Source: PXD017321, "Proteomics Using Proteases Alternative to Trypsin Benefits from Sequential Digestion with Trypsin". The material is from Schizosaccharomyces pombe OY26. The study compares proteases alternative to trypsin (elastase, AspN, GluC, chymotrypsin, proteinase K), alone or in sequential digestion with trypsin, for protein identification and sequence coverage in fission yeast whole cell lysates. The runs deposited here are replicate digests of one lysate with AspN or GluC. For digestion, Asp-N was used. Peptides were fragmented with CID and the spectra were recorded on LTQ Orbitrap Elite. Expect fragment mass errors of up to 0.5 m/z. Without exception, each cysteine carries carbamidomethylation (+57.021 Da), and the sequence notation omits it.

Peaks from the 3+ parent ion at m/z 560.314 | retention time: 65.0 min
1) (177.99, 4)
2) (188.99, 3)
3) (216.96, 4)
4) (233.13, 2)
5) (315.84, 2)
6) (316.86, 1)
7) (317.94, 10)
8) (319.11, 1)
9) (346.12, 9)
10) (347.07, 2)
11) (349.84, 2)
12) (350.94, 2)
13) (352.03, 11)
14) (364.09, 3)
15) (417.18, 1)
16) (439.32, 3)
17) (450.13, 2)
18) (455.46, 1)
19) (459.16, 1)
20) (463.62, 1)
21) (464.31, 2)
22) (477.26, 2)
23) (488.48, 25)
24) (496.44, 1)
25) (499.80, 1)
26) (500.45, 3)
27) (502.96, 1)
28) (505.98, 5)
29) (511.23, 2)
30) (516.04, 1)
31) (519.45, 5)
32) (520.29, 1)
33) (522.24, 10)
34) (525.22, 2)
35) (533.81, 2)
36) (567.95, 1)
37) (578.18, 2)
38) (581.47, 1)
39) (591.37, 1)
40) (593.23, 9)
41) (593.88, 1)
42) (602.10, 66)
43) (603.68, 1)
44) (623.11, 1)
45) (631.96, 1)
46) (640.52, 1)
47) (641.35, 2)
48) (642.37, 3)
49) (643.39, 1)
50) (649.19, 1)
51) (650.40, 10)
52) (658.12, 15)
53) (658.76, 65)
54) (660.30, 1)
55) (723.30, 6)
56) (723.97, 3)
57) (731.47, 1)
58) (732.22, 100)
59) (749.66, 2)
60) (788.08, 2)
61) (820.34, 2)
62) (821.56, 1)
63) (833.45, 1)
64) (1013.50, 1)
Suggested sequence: DTFIILRGGKKGPNY
P(correct): 99%
Modified residues: none | Chemical formula: C77H123N21O21 | Monoisotopic mass: 1677.9202 Da | Explained intensity: 70% | Cleavages seen: 6 of 14 | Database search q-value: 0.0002 | Observed mass: 1677.920 Da | Stretches of unproven order: I5-R7, G8-N14
Identified fragments:
| m/z | ion |
|---|---|
| 188.99 | a2 |
| 216.96 | b2 |
| 346.12 | b3-H2O |
| 364.09 | b3 |
| 439.32 | y12+++ |
| 488.48 | y13+++ or y9++ |
| 522.24 | y14+++ |
| 593.23 | y11-NH3++ or y11-H2O++ |
| 602.10 | y11++ |
| 658.76 | y12++ |
| 732.22 | y13++ |
| 749.66 | b14++ |
| 820.34 | y8 |